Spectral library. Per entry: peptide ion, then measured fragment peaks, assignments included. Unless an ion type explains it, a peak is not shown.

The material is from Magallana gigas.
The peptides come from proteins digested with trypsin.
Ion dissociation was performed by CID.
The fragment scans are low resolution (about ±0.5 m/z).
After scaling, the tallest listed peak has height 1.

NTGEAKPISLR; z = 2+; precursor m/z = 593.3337
216.10 : 0.044 b2+
375.40 : 0.034 y3+
384.16 : 0.030 b4-H2O+
402.16 : 0.040 b4+
455.26 : 0.060 b5-H2O+
473.26 : 0.031 b5+
486.04 : 0.258 y9++
536.59 : 0.156 y10++
584.80 : 1.000 p-H2O++
585.47 : 0.758 y5+
586.45 : 0.135 y5+ isotope
713.49 : 0.130 y6+
714.50 : 0.057 y6+ isotope
784.54 : 0.224 y7+
785.59 : 0.071 y7+ isotope
811.43 : 0.015 b8+
913.59 : 0.034 y8+
914.71 : 0.018 y8+ isotope
970.60 : 0.101 y9+
971.62 : 0.041 y9+ isotope
1011.57 : 0.021 b10+
Certainty: secure, 99%